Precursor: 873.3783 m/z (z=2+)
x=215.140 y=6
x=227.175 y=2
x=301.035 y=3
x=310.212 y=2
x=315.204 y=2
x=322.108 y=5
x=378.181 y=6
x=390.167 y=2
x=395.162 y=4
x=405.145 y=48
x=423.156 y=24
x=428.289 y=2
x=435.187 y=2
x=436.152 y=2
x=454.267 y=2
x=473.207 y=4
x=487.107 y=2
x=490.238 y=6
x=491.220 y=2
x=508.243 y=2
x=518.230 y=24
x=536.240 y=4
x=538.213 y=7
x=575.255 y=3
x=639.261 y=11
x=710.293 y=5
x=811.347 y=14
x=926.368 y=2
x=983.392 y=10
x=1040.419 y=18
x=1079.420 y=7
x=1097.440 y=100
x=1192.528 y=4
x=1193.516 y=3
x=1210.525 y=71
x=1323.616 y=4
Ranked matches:
1. GC(+47.98)ITIIGGGDTATC(+57.02)C(+57.02)AK (85%)
2. something else (15%)
Matched intensity: 90%
Protein match: Phosphoglycerate kinase 1 (PGK1, P00558)
Residues: 366-382
Species: Homo sapiens
Order not fixed by the main ion series: G1-I3, C15-K17
Peak identities: 215.140 -> IT internal, 227.175 -> II internal, 322.108 -> b3, 378.181 -> y3, 395.162 -> a4, 405.145 -> b4-H2O, 423.156 -> b4, 508.243 -> a5, 518.230 -> b5-H2O, 536.240 -> b5, 538.213 -> y4, 639.261 -> y5, 710.293 -> y6, 811.347 -> y7, 926.368 -> y8, 983.392 -> y9, 1040.419 -> y10, 1079.420 -> y11-H2O, 1097.440 -> y11, 1210.525 -> y12, 1323.616 -> y13

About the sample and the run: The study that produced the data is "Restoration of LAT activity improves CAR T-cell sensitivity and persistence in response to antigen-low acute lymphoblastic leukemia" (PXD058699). Source species: Homo sapiens. The study asks why CD22BBz CAR T-cells respond poorly to antigen-low leukemia, using SILAC phosphoproteomics. CD22BBz CAR Jurkat cells were co-incubated for 15 minutes with NALM6 cells expressing wild-type or low CD22. Heavy and light CAR-Jurkat cells were mixed per replicate, with label-flip in two of four replicates. Proteins were cut into peptides with trypsin. Data acquired on Q Exactive HF-X. Fragment peaks have been charge-reduced to 1+ wherever their charge could be determined.